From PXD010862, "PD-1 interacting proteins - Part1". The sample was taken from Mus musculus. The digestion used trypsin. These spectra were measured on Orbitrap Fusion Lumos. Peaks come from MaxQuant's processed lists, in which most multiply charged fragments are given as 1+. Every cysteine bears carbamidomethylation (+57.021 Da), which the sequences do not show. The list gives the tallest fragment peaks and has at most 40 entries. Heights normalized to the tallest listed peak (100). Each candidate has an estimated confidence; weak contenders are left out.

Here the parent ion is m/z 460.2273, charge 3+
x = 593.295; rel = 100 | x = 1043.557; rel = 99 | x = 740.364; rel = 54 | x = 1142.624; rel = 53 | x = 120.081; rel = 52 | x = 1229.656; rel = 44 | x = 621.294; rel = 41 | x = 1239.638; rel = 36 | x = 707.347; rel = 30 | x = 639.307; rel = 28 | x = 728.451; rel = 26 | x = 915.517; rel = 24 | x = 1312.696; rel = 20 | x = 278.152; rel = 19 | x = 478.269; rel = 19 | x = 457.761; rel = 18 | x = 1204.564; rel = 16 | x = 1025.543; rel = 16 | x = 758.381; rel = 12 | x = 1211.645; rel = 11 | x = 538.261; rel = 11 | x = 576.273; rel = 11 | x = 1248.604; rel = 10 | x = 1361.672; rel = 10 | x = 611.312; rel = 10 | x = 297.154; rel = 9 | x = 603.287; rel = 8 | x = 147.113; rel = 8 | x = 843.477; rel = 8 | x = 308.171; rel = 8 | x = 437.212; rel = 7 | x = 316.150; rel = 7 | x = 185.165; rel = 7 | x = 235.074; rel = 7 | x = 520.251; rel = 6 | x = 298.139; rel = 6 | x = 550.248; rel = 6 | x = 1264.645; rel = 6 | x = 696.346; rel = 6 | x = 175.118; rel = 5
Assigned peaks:
  147.113 y1 +K
  278.152 y2 +M
  478.269 y4 +SI
  593.295 y5 +N[Deamidated]
  297.154 y5²⁺
  740.364 y6 +F
  308.171 b3 +GIH
  437.212 b4 +E
  538.261 b5 +T
  639.307 b6 +T
  576.273 y5-NH3
  520.251 b5-H2O
  621.294 b6-H2O
  611.312 a6
  298.139 int. N[Deamidated]SI-H2O
  316.150 int. N[Deamidated]SI
  120.081 imm F
Top hit: GIHETTFN[Deamidated]SIMK
Chance of being right: 99%
Modified residues: deamidation on N8
Error: +0.2 ppm
Matched intensity: 45%
Backbone bonds with an ion: 8 of 11
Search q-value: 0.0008